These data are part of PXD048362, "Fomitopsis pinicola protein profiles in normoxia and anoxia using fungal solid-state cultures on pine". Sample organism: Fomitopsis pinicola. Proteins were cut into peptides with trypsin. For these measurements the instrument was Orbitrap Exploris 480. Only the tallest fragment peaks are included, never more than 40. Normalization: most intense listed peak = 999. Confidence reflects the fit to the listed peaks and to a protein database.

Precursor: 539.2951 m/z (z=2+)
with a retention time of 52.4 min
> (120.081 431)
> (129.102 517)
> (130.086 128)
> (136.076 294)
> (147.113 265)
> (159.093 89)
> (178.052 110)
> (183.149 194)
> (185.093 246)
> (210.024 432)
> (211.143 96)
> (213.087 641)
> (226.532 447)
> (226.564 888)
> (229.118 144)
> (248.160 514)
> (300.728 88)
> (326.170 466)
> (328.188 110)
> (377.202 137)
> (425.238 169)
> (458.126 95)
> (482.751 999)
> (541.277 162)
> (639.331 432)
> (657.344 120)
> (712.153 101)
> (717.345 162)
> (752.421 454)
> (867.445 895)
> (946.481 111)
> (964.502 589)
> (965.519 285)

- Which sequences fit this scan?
  1) LPDLVYETK	99%

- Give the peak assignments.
  y8^2+ 482.751
y7 867.445
internal PD 213.087
y8 964.502
y1-H2O 129.102
y2 248.160
b3 326.170
y6 752.421
y5 639.331
imm Y 136.076
y1 147.113
internal PD-CO 185.093
a2 183.149
internal PDLV 425.238
internal PDLVYE 717.345
internal DL 229.118
y3 377.202
y1-NH3 130.086
y8-H2O 946.481
internal DLV 328.188
b2 211.143

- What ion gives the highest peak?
  The identity of the m/z 482.751 peak is y8^2+: the last 8 residues (PDLVYETK), charge 2+.

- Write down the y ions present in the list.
  y1, y2, y3, y5, y6, y7 and y8.

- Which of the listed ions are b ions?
  b2 and b3.

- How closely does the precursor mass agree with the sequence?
  Taking 539.2950 as the calculated m/z, the error equals +0.3 ppm.